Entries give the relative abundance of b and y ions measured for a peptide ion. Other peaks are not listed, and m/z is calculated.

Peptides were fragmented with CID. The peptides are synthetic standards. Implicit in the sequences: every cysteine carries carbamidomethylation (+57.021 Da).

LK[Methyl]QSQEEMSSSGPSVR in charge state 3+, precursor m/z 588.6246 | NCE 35
	175.119 / 20 "y1"
	229.640 / 30 "y4++"
	256.202 / 30 "b2"
	258.150 / 40 "y5++"
	274.187 / 20 "y2"
	300.179 / 10 "b5++"
	301.666 / 30 "y6++"
	345.182 / 30 "y7++"
	361.219 / 30 "y3"
	364.701 / 30 "b6++"
	388.698 / 100 "y8++"
	429.222 / 130 "b7++"
	454.219 / 90 "y9++"
	458.272 / 730 "y4"
	471.293 / 20 "b4"
	494.742 / 420 "b8++"
	515.294 / 1000 "y5"
	518.740 / 30 "y10++"
	538.258 / 310 "b9++"
	581.774 / 90 "b10++"
	583.261 / 10 "y11++"
	599.351 / 50 "b5"
	602.326 / 600 "y6"
	625.290 / 310 "b11++"
	653.801 / 420 "b12++"
	689.358 / 350 "y7"
	690.807 / 150 "y13++"
	702.327 / 20 "b13++"
	728.394 / 50 "b6"
	745.843 / 40 "b14++"
	754.836 / 40 "y14++"
	776.390 / 370 "y8"
	795.377 / 100 "b15++"
	857.436 / 110 "b7"
	907.430 / 70 "y9"
	988.477 / 100 "b8"
	1075.509 / 20 "b9"
	1165.515 / 20 "y11"

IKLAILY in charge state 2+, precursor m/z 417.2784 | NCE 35
	182.081 / 600 "y1"
	242.186 / 210 "b2"
	270.199 / 20 "b5++"
	295.165 / 340 "y2"
	326.741 / 50 "b6++"
	355.270 / 20 "b3"
	408.249 / 220 "y3"
	426.307 / 120 "b4"
	479.286 / 20 "y4"
	539.392 / 350 "b5"
	592.370 / 300 "y5"
	652.476 / 1000 "b6"
	720.465 / 80 "y6"

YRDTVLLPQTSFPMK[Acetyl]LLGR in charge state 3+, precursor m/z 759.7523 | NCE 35
	232.140 / 40 "y2"
	318.161 / 20 "b5++"
	345.224 / 40 "y3"
	428.757 / 210 "y7++"
	431.245 / 50 "b7++"
	458.309 / 50 "y4"
	479.771 / 20 "b8++"
	502.292 / 110 "y8++"
	536.246 / 80 "b4"
	543.801 / 40 "b9++"
	545.807 / 60 "y9++"
	594.325 / 170 "b10++"
	596.331 / 70 "y10++"
	628.414 / 200 "y5"
	635.315 / 120 "b5"
	637.841 / 130 "b11++"
	660.361 / 50 "y11++"
	708.887 / 940 "y12++"
	711.375 / 860 "b12++"
	748.399 / 540 "b6"
	765.429 / 20 "y13++"
	821.971 / 90 "y14++"
	825.421 / 30 "b14++"
	856.507 / 1000 "y7"
	861.483 / 730 "b7"
	871.505 / 40 "y15++"
	910.474 / 120 "b15++"
	958.536 / 50 "b8"
	967.016 / 110 "b16++"
	979.543 / 20 "y17++"
	1003.576 / 220 "y8"
	1023.558 / 390 "b17++"
	1052.069 / 50 "b18++"
	1057.593 / 60 "y18++"
	1086.594 / 50 "b9"
	1090.608 / 110 "y9"
	1187.642 / 40 "b10"
	1191.655 / 70 "y10"
	1274.674 / 50 "b11"
	1319.714 / 10 "y11"
	1416.767 / 40 "y12"
	1421.742 / 80 "b12"

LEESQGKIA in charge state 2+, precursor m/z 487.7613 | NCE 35
	203.139 / 140 "y2"
	243.134 / 360 "b2"
	258.661 / 10 "y5++"
	331.234 / 30 "y3"
	366.698 / 20 "y7++"
	372.177 / 110 "b3"
	386.695 / 80 "b7++"
	388.255 / 180 "y4"
	431.219 / 100 "y8++"
	443.237 / 1000 "b8++"
	459.209 / 70 "b4"
	516.314 / 60 "y5"
	587.267 / 110 "b5"
	603.346 / 180 "y6"
	644.289 / 60 "b6"
	732.389 / 560 "y7"
	772.384 / 470 "b7"
	861.431 / 40 "y8"
	885.468 / 120 "b8"

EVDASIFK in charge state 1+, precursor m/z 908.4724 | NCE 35
	294.181 / 170 "y2"
	344.145 / 40 "b3"
	407.265 / 180 "y3"
	415.182 / 80 "b4"
	494.297 / 210 "y4"
	502.214 / 100 "b5"
	565.334 / 1000 "y5"
	615.298 / 130 "b6"
	680.361 / 260 "y6"
	762.367 / 80 "b7"
	779.430 / 150 "y7"

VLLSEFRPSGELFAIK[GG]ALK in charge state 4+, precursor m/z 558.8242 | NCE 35
	213.160 / 50 "b2"
	331.234 / 10 "y3"
	452.784 / 10 "y7++"
	573.372 / 20 "y4"
	607.340 / 20 "y15+++"
	636.351 / 140 "y16+++"
	664.864 / 20 "b12++"
	674.046 / 1000 "y17+++"
	686.456 / 20 "y5"
	689.387 / 20 "b6"
	694.401 / 10 "y12++"
	711.740 / 90 "y18+++"
	738.398 / 20 "b13++"
	757.493 / 20 "y6"
	773.917 / 20 "b14++"

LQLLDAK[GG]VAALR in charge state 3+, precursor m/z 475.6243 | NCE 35
	175.119 / 20 "y1"
	242.150 / 180 "b2"
	265.176 / 20 "y5++"
	288.203 / 40 "y2"
	355.234 / 90 "b3"
	359.240 / 150 "y3"
	386.245 / 80 "y6++"
	421.764 / 140 "y7++"
	430.277 / 410 "y4"
	448.764 / 40 "b7++"
	479.277 / 10 "y8++"
	498.298 / 50 "b8++"
	529.346 / 270 "y5"
	533.816 / 20 "b9++"
	535.819 / 210 "y9++"
	583.345 / 110 "b5"
	592.362 / 1000 "y10++"
	654.382 / 80 "b6"
	656.391 / 80 "y11++"
	896.520 / 30 "b7"
	957.548 / 10 "y8"

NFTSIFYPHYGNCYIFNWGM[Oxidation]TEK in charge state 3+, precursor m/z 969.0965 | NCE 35
	363.166 / 30 "b3"
	524.238 / 10 "y4"
	563.282 / 40 "b5"
	571.271 / 10 "y9++"
	581.260 / 60 "y5"
	710.351 / 50 "b6"
	767.339 / 70 "y6"
	801.346 / 20 "b13++"
	818.350 / 30 "y13++"
	873.414 / 80 "b7"
	881.382 / 130 "y7"
	882.877 / 130 "b14++"
	899.882 / 10 "y14++"
	939.419 / 170 "b15++"
	1012.954 / 30 "b16++"
	1016.938 / 460 "y16++"
	1028.451 / 210 "y8"
	1069.975 / 50 "b17++"
	1098.469 / 470 "y17++"
	1107.526 / 40 "b9"
	1141.535 / 80 "y9"
	1163.015 / 110 "b18++"
	1172.004 / 1000 "y18++"
	1191.526 / 20 "b19++"
	1228.546 / 240 "y19++"
	1265.043 / 40 "b20++"
	1272.062 / 650 "y20++"
	1304.598 / 50 "y10"
	1315.567 / 20 "b21++"
	1322.585 / 770 "y21++"
	1380.088 / 40 "b22++"

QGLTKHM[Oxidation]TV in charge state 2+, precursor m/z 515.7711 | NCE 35
	186.087 / 33 "b2"
	219.134 / 133 "y2"
	299.171 / 200 "b3"
	366.169 / 300 "y3"
	366.689 / 133 "y6++"
	406.708 / 267 "b7++"
	423.231 / 100 "y7++"
	451.742 / 167 "y8++"
	457.232 / 1000 "b8++"
	503.228 / 300 "y4"
	631.323 / 233 "y5"
	732.371 / 367 "y6"
	812.408 / 67 "b7"
	845.455 / 100 "y7"

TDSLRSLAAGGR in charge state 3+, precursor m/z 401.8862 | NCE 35
	145.085 / 20 "y3++"
	175.119 / 70 "y1"
	180.603 / 40 "y4++"
	216.122 / 80 "y5++"
	217.082 / 230 "b2"
	232.140 / 20 "y2"
	272.664 / 120 "y6++"
	287.153 / 30 "b5++"
	289.162 / 240 "y3"
	304.114 / 30 "b3"
	316.180 / 30 "y7++"
	330.669 / 20 "b6++"
	360.199 / 290 "y4"
	387.211 / 310 "b7++"
	394.230 / 60 "y8++"
	417.198 / 30 "b4"
	422.730 / 150 "b8++"
	431.236 / 390 "y5"
	450.772 / 140 "y9++"
	458.248 / 170 "b9++"
	486.759 / 40 "b10++"
	494.288 / 1000 "y10++"
	515.270 / 40 "b11++"
	544.320 / 20 "y6"
	551.802 / 150 "y11++"
	573.299 / 50 "b5"
	660.331 / 30 "b6"
	773.415 / 30 "b7"
	844.452 / 20 "b8"

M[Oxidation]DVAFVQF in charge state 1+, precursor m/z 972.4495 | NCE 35
	294.145 / 30 "y2"
	362.138 / 120 "b3"
	393.213 / 30 "y3"
	433.175 / 130 "b4"
	540.282 / 130 "y4"
	580.244 / 330 "b5"
	611.319 / 120 "y5"
	679.312 / 1000 "b6"
	710.387 / 60 "y6"
	807.371 / 930 "b7"
	825.414 / 100 "y7"

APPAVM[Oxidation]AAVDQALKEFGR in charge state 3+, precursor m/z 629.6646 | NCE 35
	436.255 / 20 "b5"
	474.767 / 20 "y8++"
	617.333 / 20 "y11++"
	652.852 / 20 "y12++"
	726.369 / 50 "y13++"
	775.903 / 50 "y14++"
	811.422 / 40 "y15++"
	828.427 / 70 "b16++"
	859.948 / 1000 "y16++"